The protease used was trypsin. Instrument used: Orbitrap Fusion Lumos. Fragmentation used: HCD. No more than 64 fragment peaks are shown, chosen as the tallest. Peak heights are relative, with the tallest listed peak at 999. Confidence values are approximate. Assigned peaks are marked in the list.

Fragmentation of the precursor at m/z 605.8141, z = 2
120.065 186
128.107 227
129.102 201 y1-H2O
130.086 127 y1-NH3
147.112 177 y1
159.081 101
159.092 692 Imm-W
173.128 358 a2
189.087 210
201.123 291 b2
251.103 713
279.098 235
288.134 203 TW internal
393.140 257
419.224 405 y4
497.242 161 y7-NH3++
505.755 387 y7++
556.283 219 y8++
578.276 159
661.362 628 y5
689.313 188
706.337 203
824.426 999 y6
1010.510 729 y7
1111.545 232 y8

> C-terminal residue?
It is lysine (K).

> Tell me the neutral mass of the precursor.
Take the m/z, subtract 1.00728, multiply what remains by 2, and you get 1209.614 Da.

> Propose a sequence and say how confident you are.
VTWYK[GG]SGQK
How sure: 99%

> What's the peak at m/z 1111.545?
Assignment for m/z 1111.545: y8, i.e. the last 8 residues (TWYKSGQK), charge 1+.